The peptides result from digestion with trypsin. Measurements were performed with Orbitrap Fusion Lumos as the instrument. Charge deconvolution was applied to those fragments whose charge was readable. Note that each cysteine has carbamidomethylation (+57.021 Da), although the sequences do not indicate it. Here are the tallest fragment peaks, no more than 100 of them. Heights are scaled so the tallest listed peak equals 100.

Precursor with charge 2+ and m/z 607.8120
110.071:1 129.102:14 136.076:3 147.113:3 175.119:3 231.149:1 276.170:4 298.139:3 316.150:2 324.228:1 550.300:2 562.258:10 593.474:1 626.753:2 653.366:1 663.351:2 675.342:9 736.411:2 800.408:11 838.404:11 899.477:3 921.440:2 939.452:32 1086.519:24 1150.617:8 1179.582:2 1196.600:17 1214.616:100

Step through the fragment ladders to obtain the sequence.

A neutral mass of 1213.609 Da follows from the precursor at m/z 607.8120 with charge 2+.

y ions, from the C-terminus, starting at water plus a proton (19.018):
y1 175.119: +156.101 = R
y 562.258: +387.139 = a gap (residues unknown)
y 675.342: +113.084 = L/I
y 838.404: +163.062 = Y
y 939.452: +101.048 = T
y 1086.519: +147.067 = F
From: last y ion; to: whole peptide (MH+); difference: 128.10 = K

b series (read from the N-terminus; start 1.007, a proton):
b2 276.170: +275.163 = a gap that could be F + K
b 653.366: +377.196 = a gap (residues unknown)

These steps get as far as KFTYL[387.139 Da]R, leaving the gaps open. Any L could be I.

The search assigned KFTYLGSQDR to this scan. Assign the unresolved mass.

387.139 Da is GSQD, whose residues add up to 387.139.
Total: 1213.609 Da calculated, 1213.609 Da from the precursor.

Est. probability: 99%
Interpreted peaks:
- y1, 175.12
- y5, 562.26
- y6, 675.34
- y7, 838.40
- y8, 939.45
- y9, 1086.52
- b2, 276.17
- b5, 653.37
- y8-H2O, 921.44
- precursor, 1214.62
- immonium Y, 136.08